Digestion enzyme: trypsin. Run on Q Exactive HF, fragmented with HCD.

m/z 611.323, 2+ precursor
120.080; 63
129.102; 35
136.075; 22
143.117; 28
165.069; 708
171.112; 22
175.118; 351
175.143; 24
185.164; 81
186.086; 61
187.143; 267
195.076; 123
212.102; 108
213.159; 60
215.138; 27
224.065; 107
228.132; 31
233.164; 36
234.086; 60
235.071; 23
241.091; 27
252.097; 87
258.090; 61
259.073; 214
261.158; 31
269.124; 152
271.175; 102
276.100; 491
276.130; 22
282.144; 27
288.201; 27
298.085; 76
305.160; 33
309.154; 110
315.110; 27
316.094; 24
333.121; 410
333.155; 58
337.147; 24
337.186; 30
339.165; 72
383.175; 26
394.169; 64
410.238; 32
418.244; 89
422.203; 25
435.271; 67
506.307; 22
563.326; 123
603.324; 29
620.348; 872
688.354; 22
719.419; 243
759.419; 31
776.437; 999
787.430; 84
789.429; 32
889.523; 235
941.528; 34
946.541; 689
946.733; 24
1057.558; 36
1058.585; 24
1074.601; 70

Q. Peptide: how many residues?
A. It contains 12 residues.

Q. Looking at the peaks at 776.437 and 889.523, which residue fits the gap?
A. The gap is 113.086, which matches leucine or isoleucine (L/I), residue mass 113.084.

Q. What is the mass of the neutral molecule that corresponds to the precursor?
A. Mass (neutral) 1220.631 Da, computed as (m/z − 1.00728) × 2.

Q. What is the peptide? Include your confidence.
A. M(ox)QGLGVGGAFIR - 0.99

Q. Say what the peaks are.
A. 175.118 -> y1 | 288.201 -> y2 | 435.271 -> y3 | 506.307 -> y4 | 563.326 -> y5 | 620.348 -> y6 | 719.419 -> y7 | 776.437 -> y8 | 889.523 -> y9 | 946.541 -> y10 | 1074.601 -> y11 | 276.100 -> b2 | 333.121 -> b3 | 271.175 -> y2-NH3 | 418.244 -> y3-NH3 | 603.324 -> y6-NH3 | 759.419 -> y8-NH3 | 212.102 -> b2-CH4SO | 258.090 -> b2-H2O | 259.073 -> b2-NH3 | 269.124 -> b3-CH4SO | 315.110 -> b3-H2O | 316.094 -> b3-NH3 | 143.117 -> internal GL-CO | 171.112 -> internal GL | 186.086 -> internal QG | 228.132 -> internal GLG | 233.164 -> internal FI-CO | 261.158 -> internal FI | 333.155 -> internal GGAF | 120.080 -> F immonium

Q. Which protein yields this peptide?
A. Inactive poly [ADP-ribose] polymerase RCD1 (RCD1, Q8RY59), residues 345 to 356 (not unique: other genes encoding it, 4).